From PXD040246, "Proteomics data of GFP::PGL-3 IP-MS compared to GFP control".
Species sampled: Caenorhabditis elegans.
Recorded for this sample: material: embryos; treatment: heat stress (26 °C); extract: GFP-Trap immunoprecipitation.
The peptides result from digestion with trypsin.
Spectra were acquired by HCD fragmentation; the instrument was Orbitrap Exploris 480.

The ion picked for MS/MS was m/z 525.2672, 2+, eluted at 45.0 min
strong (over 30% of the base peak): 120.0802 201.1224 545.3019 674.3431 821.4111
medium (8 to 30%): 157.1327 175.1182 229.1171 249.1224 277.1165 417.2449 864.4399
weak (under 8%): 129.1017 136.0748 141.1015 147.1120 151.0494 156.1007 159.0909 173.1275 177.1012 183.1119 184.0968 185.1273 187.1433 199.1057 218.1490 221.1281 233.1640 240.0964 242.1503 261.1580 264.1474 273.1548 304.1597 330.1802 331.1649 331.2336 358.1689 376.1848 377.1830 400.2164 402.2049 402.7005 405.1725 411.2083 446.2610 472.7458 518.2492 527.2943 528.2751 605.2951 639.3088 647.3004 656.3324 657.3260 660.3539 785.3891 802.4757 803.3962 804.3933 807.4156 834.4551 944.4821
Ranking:
1. DLFEQLER (0.50)
2. DIFEQLER (0.50)
I/L variants: identical fragment masses.
Observed mass: 1048.520 Da
Peak annotations, assuming the first: Imm-F 120.0802, y1 175.1182, a2 201.1224, b2 229.1171, int. LF-CO 233.1640, int. QL 242.1503, int. FE-CO 249.1224, int. LF 261.1580, y4-H2O 2+ 264.1474, y4 2+ 273.1548, int. FE 277.1165, y2 304.1597, b3 376.1848, y3-NH3 400.2164, y6-H2O 2+ 402.2049, y6-NH3 2+ 402.7005, int. FEQ 405.1725, y6 2+ 411.2083, y3 417.2449, y4-H2O 527.2943, y4-NH3 528.2751, y4 545.3019, y5-H2O 656.3324, y5 674.3431, y6-H2O 803.3962, y6 821.4111